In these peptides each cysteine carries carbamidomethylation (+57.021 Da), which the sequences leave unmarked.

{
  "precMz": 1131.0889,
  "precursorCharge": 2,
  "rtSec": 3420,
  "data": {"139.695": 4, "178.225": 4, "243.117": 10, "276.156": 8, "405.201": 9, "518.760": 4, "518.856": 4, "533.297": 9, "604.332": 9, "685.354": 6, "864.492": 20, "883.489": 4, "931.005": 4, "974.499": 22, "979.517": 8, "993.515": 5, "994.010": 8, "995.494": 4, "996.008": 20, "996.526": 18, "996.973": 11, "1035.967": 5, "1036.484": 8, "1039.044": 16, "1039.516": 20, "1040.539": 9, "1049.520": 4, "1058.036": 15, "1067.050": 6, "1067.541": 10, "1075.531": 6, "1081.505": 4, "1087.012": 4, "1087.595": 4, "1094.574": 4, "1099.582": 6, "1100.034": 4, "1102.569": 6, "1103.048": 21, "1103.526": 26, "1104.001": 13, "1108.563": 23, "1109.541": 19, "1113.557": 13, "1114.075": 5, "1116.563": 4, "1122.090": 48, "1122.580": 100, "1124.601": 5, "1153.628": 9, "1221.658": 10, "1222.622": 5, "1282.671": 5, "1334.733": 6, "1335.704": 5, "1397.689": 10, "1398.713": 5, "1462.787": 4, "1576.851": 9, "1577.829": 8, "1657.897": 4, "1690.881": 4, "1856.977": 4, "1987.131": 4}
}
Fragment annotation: y2 = 276.156, y3 = 405.201, y4 = 533.297, y5 = 604.332, y7 = 864.492, y8 = 979.517, y9 = 1108.563, y10 = 1221.658, y11 = 1334.733, y12 = 1462.787, y13 = 1576.851, y16++ = 931.005, y17++ = 974.499, y18++ = 1039.044, b7 = 685.354, b10 = 1040.539, b11 = 1153.628, b12 = 1282.671, b13 = 1397.689, b17 = 1856.977, b18++ = 993.515, b19++ = 1058.036, b19-NH3++ = 1049.520, precursor-H2O++ = 1122.090, precursor-NH3++ = 1122.580, b18++ M+1 = 994.010
Putative peptide: LAESGNLNQLIEDFLAKEEK
Chance of being right: 0.99
Formula: C99H161N25O35
Theoretical neutral mass: 2260.1587 Da
Precursor error: +2.0 ppm
Explained intensity: 55%
Residues whose order the peaks leave open: L1-A2, G5-L7, F14-L15

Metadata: The spectra were recorded with HCD fragmentation. Sample: chemically synthesised peptides.